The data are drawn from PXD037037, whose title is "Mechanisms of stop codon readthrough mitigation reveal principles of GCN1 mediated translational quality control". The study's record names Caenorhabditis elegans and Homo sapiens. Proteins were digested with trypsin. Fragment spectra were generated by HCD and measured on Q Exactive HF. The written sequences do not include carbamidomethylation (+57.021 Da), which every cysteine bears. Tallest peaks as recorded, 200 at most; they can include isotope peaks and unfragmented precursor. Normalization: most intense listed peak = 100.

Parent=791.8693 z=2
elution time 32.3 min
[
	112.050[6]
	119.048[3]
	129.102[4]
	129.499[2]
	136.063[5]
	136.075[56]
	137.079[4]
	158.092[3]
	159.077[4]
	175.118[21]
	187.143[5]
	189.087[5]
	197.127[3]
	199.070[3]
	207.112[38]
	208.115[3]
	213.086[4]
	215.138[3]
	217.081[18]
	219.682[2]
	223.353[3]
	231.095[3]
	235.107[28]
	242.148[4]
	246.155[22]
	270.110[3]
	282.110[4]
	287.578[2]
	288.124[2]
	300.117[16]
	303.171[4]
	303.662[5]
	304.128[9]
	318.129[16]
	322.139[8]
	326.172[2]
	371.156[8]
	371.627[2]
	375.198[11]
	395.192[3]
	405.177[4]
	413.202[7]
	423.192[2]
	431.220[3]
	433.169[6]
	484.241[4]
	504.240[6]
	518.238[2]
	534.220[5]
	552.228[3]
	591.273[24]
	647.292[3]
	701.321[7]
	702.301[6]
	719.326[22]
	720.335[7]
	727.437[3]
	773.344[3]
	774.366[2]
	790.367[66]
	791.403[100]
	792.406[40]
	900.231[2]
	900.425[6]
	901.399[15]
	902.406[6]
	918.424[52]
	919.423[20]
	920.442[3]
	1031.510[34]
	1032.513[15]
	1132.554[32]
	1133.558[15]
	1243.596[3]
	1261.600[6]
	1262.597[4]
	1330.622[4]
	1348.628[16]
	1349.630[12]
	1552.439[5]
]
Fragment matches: 175.118 (y(1)); 246.155 (y(2)); 375.198 (y(3)); 504.240 (y(4)); 591.273 (y(5)); 719.326 (y(6)); 918.424 (y(8)); 1031.510 (y(9)); 1132.554 (y(10)); 1261.600 (y(11)); 1348.628 (y(12)); 235.107 (b(2)); 322.139 (b(3)); 552.228 (b(5)); 158.092 (y(1)-NH3); 701.321 (y(6)-H2O); 702.301 (y(6)-NH3); 773.344 (y(7)-NH3); 901.399 (y(8)-NH3); 1243.596 (y(11)-H2O); 1330.622 (y(12)-H2O); 304.128 (b(3)-H2O); 433.169 (b(4)-H2O); 534.220 (b(5)-H2O); 207.112 (a(2)); 159.077 (int(AS)); 187.143 (int(TL-CO)); 189.087 (int(SE-CO)); 197.127 (int(TL-H2O)); 199.070 (int(SE-H2O)); 213.086 (int(ET-H2O)); 215.138 (int(TL)); 217.081 (int(SE)); 231.095 (int(ET)); 242.148 (int(LQ)); 300.117 (int(SET-H2O)); 318.129 (int(SET)); 136.075 (immonium Y); 137.079 (immonium Y M+1); 208.115 (a(2) M+1); 720.335 (y(6) M+1); 902.406 (y(8)-NH3 M+1); 919.423 (y(8) M+1); 1032.513 (y(9) M+1); 1133.558 (y(10) M+1); 1262.597 (y(11) M+1); 1349.630 (y(12) M+1)
Likeliest peptide: YASETLQAQSEEAR (0.99)
PTMs: none | Calculated mass: 1581.7271 Da | Error: -1.9 ppm | Backbone bonds with an ion: 11 of 13 | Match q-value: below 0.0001 | Measured neutral mass: 1581.724 Da